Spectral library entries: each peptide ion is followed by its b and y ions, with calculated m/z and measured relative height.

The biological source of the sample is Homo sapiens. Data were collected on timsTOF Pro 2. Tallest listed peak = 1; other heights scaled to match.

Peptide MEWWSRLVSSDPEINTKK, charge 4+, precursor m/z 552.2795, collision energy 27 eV
(261.090,0.29) b2
(275.208,0.25) y2
(302.195,0.79) y5^2
(376.255,0.21) y3
(415.243,0.31) y7^2
(438.695,0.14) b6^2
(447.170,0.36) b3
(472.756,0.32) y8^2
(490.298,0.44) y4
(495.237,0.20) b7^2
(516.272,0.53) y9^2
(544.771,0.27) b8^2
(559.788,0.69) y10^2
(603.382,0.30) y5
(609.322,0.57) y11^2
(665.864,0.34) y12^2
(689.316,0.29) b11^2
(732.425,0.25) y6
(787.431,0.18) y14^2
(802.364,0.20) b13^2
(829.478,1.00) y7
(876.382,0.33) b6
(880.471,0.36) y15^2
(915.928,0.38) b15^2
(944.505,0.30) y8
(989.466,0.29) b7
(1031.537,0.07) y9
(1088.535,0.21) b8
(1118.569,0.28) y10
(1377.626,0.07) b11

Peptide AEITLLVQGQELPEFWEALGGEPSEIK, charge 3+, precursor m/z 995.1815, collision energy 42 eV
(415.219,0.45) b4
(476.271,0.30) y4
(528.303,0.34) b5
(565.290,0.42) y11^2
(573.324,0.48) y5
(641.387,0.47) b6
(658.330,0.42) y12^2
(702.367,0.28) y6
(740.455,0.48) b7
(759.388,0.29) y7
(816.410,1.00) y8
(844.912,0.42) y15^2
(868.514,0.33) b8
(901.454,0.43) y16^2
(925.535,0.37) b9
(929.494,0.23) y9
(1000.531,0.32) y10
(1030.005,0.43) y18^2
(1053.594,0.14) b10
(1058.515,0.35) y19^2
(1122.545,0.22) y20^2
(1129.573,0.10) y11
(1182.636,0.17) b11
(1228.621,0.31) y22^2
(1295.721,0.39) b12
(1315.653,0.11) y12
(1392.773,0.35) b13
(1456.750,0.19) y26^2
(1521.816,0.14) b14
(1668.884,0.20) b15
(1688.817,0.14) y15

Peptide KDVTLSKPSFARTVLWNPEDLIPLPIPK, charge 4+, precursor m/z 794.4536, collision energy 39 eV
(244.166,0.24) y2
(444.245,0.23) b4
(454.302,0.48) y4
(557.329,0.32) b5
(567.386,0.27) y5
(616.368,0.40) y11^2
(644.361,0.23) b6
(664.439,1.00) y6
(765.936,0.21) b14^2
(772.456,0.28) b7
(777.523,0.29) y7
(822.478,0.18) b15^2
(822.972,0.26) y14^2
(872.506,0.18) y15^2
(890.607,0.18) y8
(915.517,0.16) b16^2
(972.539,0.09) b17^2
(1005.634,0.18) y9
(1085.586,0.18) b19^2
(1143.100,0.21) b20^2
(1174.647,0.14) b11
(1199.642,0.20) b21^2
(1202.175,0.24) y21^2
(1256.184,0.22) b22^2

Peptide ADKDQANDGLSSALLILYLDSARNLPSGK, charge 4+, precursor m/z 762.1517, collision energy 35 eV
(388.219,0.17) y4
(429.683,0.67) b8^2
(430.193,0.30) b4
(458.194,0.56) b9^2
(465.262,0.53) y9^2
(514.736,0.80) b10^2
(558.252,0.50) b5
(579.317,0.25) y11^2
(601.768,0.68) b12^2
(629.289,0.44) b6
(637.286,0.13) b13^2
(660.849,0.78) y12^2
(693.828,0.93) b14^2
(717.391,0.86) y13^2
(743.332,0.41) b7
(750.370,0.49) b15^2
(773.933,1.00) y14^2
(806.912,0.55) b16^2
(830.475,0.82) y15^2
(842.484,0.62) y8
(858.359,0.45) b8
(887.017,0.93) y16^2
(915.380,0.33) b9
(922.536,0.43) y17^2
(929.516,0.38) y9
(944.986,0.52) b18^2
(966.052,0.42) y18^2
(1009.568,0.77) y19^2
(1028.464,0.49) b10
(1044.543,0.28) y10
(1066.110,0.48) y20^2
(1094.620,0.43) y21^2
(1157.627,0.28) y11
(1202.528,0.39) b12
(1273.566,0.36) b13
(1320.691,0.12) y12
(1433.775,0.21) y13

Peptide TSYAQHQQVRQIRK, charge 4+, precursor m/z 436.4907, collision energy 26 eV
(400.267,0.51) y6^2
(423.187,0.75) b4
(464.296,0.69) y7^2
(528.325,0.20) y8^2
(544.357,0.51) y4
(596.855,1.00) y9^2
(660.884,0.82) y10^2
(696.403,0.72) y11^2

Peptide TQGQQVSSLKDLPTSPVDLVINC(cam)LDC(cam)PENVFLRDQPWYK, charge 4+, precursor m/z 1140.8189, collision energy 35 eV
(593.308,0.52) y4
(643.341,0.96) b12^2
(676.362,0.58) y10^2
(742.391,1.00) b14^2
(785.907,0.73) b15^2
(998.023,0.64) b19^2
(1104.099,0.80) b21^2
(1177.538,0.46) y18^2
(1234.080,0.60) y19^2
(1283.615,0.68) y20^2
(1397.670,0.82) y22^2

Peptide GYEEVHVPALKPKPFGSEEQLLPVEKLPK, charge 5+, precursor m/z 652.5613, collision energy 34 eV
(221.092,0.25) b2
(244.166,0.25) y2
(350.135,0.40) b3
(357.231,0.28) y6^2
(357.250,0.15) y3
(405.758,0.39) y7^2
(462.300,0.14) y8^2
(479.177,0.25) b4
(485.345,0.16) y4
(518.842,0.27) y9^2
(548.277,0.42) b10^2
(612.325,0.20) b11^2
(614.387,0.26) y5
(660.851,0.30) b12^2
(713.456,0.19) y6
(715.305,0.06) b6
(755.430,0.16) y13^2
(783.940,0.31) y14^2
(810.508,1.00) y7
(814.373,0.45) b7
(846.959,0.17) b15^2
(875.470,0.20) b16^2
(906.001,0.07) y16^2
(923.592,0.18) y8
(982.463,0.11) b9
(983.507,0.22) b18^2
(1018.575,0.22) y18^2
(1036.677,0.21) y9
(1048.028,0.07) b19^2
(1095.547,0.13) b10
(1112.058,0.26) b20^2
(1168.600,0.13) b21^2
(1223.642,0.09) b11
(1448.790,0.09) b13
(1566.874,0.19) y14

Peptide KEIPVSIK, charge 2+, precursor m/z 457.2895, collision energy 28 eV
(347.229,0.81) y3
(371.229,0.85) b3
(543.350,1.00) y5
(567.350,0.44) b5
(654.382,0.68) b6
(656.434,0.41) y6
(767.466,0.60) b7
(785.477,0.24) y7

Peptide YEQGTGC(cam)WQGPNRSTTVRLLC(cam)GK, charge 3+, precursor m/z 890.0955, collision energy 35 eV
(293.113,0.58) b2
(478.193,0.42) b4
(579.241,0.39) b5
(590.333,0.21) y5
(645.869,0.53) y11^2
(751.417,0.54) y13^2
(779.928,0.57) y14^2
(796.293,0.36) b7
(811.344,0.64) b14^2
(861.868,0.65) b15^2
(912.392,0.68) b16^2
(1045.523,1.00) y18^2
(1096.047,0.57) y19^2
(1096.519,0.78) b19^2
(1124.557,0.59) y20^2
(1134.630,0.76) y10
(1153.061,0.39) b20^2
(1188.587,0.39) y21^2
(1233.076,0.51) b21^2
(1253.108,0.62) y22^2

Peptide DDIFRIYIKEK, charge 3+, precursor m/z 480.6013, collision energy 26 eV
(475.295,0.75) y7^2
(517.334,0.47) y4
(548.829,0.88) y8^2
(605.371,0.53) y9^2
(647.315,0.35) b5
(662.885,1.00) y10^2
(680.398,0.61) y5
(760.399,0.36) b6
(793.482,0.26) y6
(923.462,0.20) b7